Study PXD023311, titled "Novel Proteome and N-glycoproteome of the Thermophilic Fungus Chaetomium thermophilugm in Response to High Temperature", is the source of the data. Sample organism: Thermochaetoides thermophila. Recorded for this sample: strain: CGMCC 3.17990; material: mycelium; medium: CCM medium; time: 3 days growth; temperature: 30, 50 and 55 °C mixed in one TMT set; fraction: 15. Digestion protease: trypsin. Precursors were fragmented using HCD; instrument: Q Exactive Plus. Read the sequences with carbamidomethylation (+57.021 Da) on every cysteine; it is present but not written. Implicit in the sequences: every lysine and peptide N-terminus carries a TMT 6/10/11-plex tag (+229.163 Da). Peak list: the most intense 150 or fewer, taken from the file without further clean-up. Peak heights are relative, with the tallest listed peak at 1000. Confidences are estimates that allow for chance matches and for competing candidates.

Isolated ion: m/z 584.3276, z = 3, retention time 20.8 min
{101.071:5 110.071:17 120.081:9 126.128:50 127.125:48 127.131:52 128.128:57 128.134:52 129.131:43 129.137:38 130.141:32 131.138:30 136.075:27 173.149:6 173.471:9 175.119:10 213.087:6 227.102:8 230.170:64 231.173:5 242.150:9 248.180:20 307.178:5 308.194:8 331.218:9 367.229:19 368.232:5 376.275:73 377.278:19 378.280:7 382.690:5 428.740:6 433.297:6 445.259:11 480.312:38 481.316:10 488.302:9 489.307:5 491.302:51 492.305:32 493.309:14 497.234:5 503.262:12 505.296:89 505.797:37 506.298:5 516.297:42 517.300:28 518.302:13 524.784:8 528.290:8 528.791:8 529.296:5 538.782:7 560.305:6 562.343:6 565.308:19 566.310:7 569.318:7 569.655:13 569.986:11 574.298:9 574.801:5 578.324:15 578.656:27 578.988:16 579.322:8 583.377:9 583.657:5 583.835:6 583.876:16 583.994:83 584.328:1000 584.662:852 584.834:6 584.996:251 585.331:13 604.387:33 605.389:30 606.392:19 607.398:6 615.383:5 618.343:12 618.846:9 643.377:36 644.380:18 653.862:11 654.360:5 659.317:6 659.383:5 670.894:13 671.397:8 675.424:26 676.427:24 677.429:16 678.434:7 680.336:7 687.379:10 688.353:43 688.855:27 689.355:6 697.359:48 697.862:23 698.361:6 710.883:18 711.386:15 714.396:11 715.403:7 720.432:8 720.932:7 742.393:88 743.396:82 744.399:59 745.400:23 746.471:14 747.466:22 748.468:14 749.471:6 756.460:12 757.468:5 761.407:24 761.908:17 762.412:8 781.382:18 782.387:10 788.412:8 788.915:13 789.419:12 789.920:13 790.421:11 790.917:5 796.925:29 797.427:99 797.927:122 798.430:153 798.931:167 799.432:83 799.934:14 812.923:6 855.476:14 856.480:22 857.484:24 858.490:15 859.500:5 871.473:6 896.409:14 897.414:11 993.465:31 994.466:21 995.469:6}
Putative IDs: no confident match